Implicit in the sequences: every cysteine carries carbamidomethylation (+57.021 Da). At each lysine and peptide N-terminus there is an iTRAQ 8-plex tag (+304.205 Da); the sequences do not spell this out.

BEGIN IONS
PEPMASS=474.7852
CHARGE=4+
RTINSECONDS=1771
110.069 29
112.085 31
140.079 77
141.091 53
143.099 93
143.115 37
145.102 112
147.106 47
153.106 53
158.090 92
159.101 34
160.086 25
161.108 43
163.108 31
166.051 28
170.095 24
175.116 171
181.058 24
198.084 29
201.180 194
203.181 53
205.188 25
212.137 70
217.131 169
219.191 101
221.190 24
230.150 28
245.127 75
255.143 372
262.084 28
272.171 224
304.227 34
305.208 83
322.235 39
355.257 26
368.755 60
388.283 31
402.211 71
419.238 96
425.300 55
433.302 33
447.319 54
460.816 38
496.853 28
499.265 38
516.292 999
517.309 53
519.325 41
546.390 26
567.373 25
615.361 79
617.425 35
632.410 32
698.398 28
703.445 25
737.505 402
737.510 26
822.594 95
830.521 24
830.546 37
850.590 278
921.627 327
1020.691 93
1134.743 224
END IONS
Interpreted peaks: 175.12 is y1; 272.17 is y2; 419.24 is y3; 516.29 is y4; 615.36 is y5; 737.51 is b1; 850.59 is b2; 921.63 is b3; 1020.69 is b4; 1134.74 is b5; 158.09 is y1-NH3; 255.14 is y2-NH3; 402.21 is y3-NH3; 499.27 is y4-NH3; 698.40 is y6-CH4SO; 822.59 is a2; 217.13 is int. PF-CO; 245.13 is int. PF; 262.08 is int. NM[+15.9949]
Matches:
1. KLAVNM[+15.9949]VPFPR [99%]
Modified residues: oxidation on M6
Elemental formula: C73[13C]14H146N22[15N]2O20S
Mass error: -8.4 ppm
Matched intensity: 59%
Bond coverage: 10 of 10
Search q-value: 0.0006
Precursor neutral mass: 1895.112 Da
Order not shown by the fragments: none

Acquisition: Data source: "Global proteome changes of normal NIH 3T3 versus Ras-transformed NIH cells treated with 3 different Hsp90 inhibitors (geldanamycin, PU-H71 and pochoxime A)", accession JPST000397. Taxonomy: Mus musculus. Sample conditions: material: cultured fibroblast cells; time: 24 h treatment; medium: DMEM with 10% fetal bovine serum; mixed in run: normal NIH-3T3 and Ras-transformed NIH-3T3 cells treated with vehicle (DMSO), geldanamycin, PU-H71 or pochoxime A. Proteins were cut into peptides with trypsin. MS used: TripleTOF 5600.